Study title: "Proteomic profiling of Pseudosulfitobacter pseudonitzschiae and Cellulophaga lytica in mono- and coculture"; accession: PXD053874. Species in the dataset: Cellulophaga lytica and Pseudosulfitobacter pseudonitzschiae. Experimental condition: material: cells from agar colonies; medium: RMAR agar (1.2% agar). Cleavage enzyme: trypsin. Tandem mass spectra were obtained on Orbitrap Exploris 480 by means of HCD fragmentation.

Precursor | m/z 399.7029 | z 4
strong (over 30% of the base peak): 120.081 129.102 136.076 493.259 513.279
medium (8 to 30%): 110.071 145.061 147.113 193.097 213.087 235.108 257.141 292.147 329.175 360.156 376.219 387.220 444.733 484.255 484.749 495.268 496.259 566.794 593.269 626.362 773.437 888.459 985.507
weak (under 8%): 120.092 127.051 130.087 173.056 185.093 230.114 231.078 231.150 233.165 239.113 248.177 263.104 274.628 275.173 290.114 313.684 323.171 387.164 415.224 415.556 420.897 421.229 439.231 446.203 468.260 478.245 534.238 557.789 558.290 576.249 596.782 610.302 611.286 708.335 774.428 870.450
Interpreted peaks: 147.113 = y1; 275.173 = y2; 376.219 = y3; 513.279 = y4; 257.141 = y4++; 626.362 = y5; 313.684 = y5++; 773.437 = y6; 387.220 = y6++; 888.459 = y7; 444.733 = y7++; 985.507 = y8; 493.259 = y8++; 329.175 = y8+++; 566.794 = y9++; 420.897 = y10+++; 173.056 = b2; 611.286 = b5; 708.335 = b6; 129.102 = y1-H2O; 130.087 = y1-NH3; 495.268 = y4-H2O; 870.450 = y7-H2O; 484.255 = y8-H2O++; 484.749 = y8-NH3++; 557.789 = y9-H2O++; 446.203 = b4-H2O; 593.269 = b5-H2O; 145.061 = a2; 185.093 = int(PD-CO); 213.087 = int(PD); 230.114 = int(TQ); 235.108 = int(DF-CO); 239.113 = int(HT); 263.104 = int(DF); 360.156 = int(FPD); 439.231 = int(YKF); 496.259 = int(GYKF); 610.302 = int(PDFIH); 110.071 = imm H; 120.081 = imm F; 136.076 = imm Y; 421.229 = y10+++ 13C; 558.290 = y9-H2O++ 13C
Top candidate: DGYKFPDFIHTQK, very strong, 99%
Modifications: none | Chemical formula: C75H106N18O21 | Calculated monoisotopic mass: 1594.7780 Da | Mass error: +2.8 ppm | Share of listed intensity explained: 87% | Cleavages seen: 11 of 12 | Protein: catalase (Celly_3031, F0RDA6) | Location: 136-148 | Organism: Cellulophaga lytica | Precursor neutral mass: 1594.782 Da